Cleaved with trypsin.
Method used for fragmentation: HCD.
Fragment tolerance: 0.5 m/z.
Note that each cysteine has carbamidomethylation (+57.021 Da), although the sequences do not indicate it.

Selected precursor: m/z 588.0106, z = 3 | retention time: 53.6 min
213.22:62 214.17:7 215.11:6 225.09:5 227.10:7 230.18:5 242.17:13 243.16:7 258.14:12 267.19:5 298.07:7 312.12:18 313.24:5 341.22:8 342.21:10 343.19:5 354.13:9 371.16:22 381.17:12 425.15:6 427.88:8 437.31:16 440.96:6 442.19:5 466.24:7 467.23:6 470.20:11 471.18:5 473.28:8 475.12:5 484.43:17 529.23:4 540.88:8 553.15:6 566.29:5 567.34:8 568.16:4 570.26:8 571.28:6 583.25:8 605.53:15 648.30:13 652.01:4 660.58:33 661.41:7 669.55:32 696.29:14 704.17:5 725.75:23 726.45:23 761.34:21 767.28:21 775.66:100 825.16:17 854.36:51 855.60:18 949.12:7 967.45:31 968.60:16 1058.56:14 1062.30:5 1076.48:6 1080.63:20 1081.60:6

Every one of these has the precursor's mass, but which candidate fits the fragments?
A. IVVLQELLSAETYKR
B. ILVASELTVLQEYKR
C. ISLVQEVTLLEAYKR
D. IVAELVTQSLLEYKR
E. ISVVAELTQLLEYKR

The answer is A, IVVLQELLSAETYKR. The matched b and y ions number 19 for A, 6 for B, 3 for C, 7 for D and 6 for E.

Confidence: 0.99
Annotation: y3 (466.24), y4 (567.34), y5 (696.29), y6 (767.28), y7 (854.36), y7²⁺ (427.88), y8 (967.45), y9 (1080.63), y9²⁺ (540.88), y10²⁺ (605.53), y11²⁺ (669.55), y12²⁺ (725.75), y13²⁺ (775.66), y14²⁺ (825.16), b3 (312.12), b4 (425.15), b2 or b4²⁺ (213.22), y8²⁺ or y12³⁺ (484.43), y8 isotope (968.60), y9 isotope (1081.60)